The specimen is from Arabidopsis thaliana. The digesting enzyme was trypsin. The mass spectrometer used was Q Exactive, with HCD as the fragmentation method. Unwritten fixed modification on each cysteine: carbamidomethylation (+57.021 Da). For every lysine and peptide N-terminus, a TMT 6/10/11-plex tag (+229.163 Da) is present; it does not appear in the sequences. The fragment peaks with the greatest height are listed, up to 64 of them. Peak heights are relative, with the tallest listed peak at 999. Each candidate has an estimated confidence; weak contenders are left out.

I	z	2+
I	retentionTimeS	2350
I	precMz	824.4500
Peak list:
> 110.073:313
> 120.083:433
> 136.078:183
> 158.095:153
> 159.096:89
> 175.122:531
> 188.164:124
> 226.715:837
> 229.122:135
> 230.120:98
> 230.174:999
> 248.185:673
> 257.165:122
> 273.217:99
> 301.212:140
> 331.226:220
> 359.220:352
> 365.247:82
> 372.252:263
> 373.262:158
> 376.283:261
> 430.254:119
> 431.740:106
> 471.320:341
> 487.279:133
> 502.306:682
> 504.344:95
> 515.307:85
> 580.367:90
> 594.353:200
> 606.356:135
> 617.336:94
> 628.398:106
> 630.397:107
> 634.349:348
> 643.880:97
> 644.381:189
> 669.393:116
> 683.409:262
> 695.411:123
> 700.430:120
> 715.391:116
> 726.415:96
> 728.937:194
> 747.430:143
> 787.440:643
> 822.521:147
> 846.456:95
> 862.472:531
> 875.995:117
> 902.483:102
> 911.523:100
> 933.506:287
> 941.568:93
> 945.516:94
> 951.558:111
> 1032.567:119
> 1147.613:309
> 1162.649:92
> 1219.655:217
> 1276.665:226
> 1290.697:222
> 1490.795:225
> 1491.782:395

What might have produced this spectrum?
1) EAGFLNAVDEVVR | 90%

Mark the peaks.
Imm-F	120.083
y1-17	158.095
y1	175.122
whole tag	230.174
y2-17	257.165
a1	331.226
b1	359.220
y3	373.262
b2	430.254
b3	487.279
y4	502.306
a4	606.356
y5	617.336
b4	634.349
b5	747.430
y7	787.440

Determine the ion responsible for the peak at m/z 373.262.
m/z 373.262 is y3: the last 3 residues (VVR), charge 1+.

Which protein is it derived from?
Glutamate--cysteine ligase, chloroplastic (GSH1, P46309), residues 480 to 492; the same sequence is also encoded elsewhere (other genes: 3).

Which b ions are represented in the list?
b1, b2, b3, b4 and b5.

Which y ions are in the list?
y1, y3, y4, y5 and y7.